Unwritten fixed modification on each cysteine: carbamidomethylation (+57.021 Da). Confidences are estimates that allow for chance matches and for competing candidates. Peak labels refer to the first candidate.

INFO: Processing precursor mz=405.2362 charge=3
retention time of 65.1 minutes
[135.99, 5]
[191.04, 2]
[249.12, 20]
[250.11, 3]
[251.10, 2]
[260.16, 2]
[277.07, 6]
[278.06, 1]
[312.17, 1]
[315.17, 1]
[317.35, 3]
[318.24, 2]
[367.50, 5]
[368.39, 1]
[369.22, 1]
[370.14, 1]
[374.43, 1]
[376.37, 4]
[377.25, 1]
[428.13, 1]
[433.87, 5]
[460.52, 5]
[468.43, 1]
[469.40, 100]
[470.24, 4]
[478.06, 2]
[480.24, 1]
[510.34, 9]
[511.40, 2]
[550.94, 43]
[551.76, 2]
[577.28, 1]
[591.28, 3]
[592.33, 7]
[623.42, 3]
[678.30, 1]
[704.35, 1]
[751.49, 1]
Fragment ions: 135.99 is imm. Y | 249.12 is a(2) | 277.07 is b(2) | 376.37 is y(6)²⁺ | 433.87 is y(7)²⁺ | 469.40 is y(8)²⁺ | 510.34 is y(4) | 511.40 is y(4) isotope | 550.94 is y(9)²⁺ | 591.28 is b(5) | 623.42 is y(5) | 704.35 is b(6) | 751.49 is y(6)
Candidates, best first:
* LYADQIIHIK (confidence 99%)
Calculated monoisotopic mass: 1212.6867 Da
Mass error: +0.1 ppm
Explained intensity: 79%
Bond coverage: 6 of 9
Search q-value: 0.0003
Protein match: ABC transporter ATP binding protein (mhp021, Q602C9)
Observed mass: 1212.687 Da

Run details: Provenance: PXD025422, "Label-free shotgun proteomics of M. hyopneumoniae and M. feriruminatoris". Species in the dataset: Mesomycoplasma hyopneumoniae 232 and Mycoplasma feriruminatoris. Sample details: strain: 232; material: cells; medium: Hayflick medium without glucose with 0.5% sodium pyruvate; time: 48 h growth. The digestion used trypsin. MS2 spectra: CID, acquired on LTQ Orbitrap Velos. The fragment scans are low resolution (about ±0.5 m/z).